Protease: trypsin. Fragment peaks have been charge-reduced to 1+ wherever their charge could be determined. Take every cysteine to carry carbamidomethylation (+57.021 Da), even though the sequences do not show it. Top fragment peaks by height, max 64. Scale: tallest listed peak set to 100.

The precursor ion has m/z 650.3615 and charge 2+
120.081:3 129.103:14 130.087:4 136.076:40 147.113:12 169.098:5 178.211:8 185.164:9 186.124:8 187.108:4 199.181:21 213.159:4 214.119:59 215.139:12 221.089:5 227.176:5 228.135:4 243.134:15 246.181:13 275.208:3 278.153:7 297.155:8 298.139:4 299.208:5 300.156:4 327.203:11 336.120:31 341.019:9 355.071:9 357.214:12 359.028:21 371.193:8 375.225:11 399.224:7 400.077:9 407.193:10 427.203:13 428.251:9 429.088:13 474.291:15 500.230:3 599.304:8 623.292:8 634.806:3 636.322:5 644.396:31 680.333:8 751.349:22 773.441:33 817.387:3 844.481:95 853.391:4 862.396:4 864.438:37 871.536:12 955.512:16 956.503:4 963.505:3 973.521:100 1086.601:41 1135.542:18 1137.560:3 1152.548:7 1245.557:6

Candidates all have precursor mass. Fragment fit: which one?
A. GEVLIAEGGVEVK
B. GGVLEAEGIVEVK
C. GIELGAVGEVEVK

B
Totals of matched b and y ions: 5 for A, 11 for B and 5 for C.

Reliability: near certain, 99%
Labelled peaks: y1 +K (147.113); y2 +V (246.181); y3 +E (375.225); y4 +V (474.291); y6 +GI (644.396); y7 +E (773.441); y8 +A (844.481); y9 +E (973.521); y10 +L (1086.601); b3 +GGV (214.119); b4 +L (327.203); y1-H2O (129.103); y1-NH3 (130.087); y3-H2O (357.214); y9-H2O (955.512); y9-NH3 (956.503); a3 (186.124); a4 (299.208); int(VL-CO) (185.164); int(VL) (213.159); int(LE-CO) (215.139); int(LE) (243.134); int(EGI) (300.156); int(AEGI) (371.193); int(GVLE) (399.224)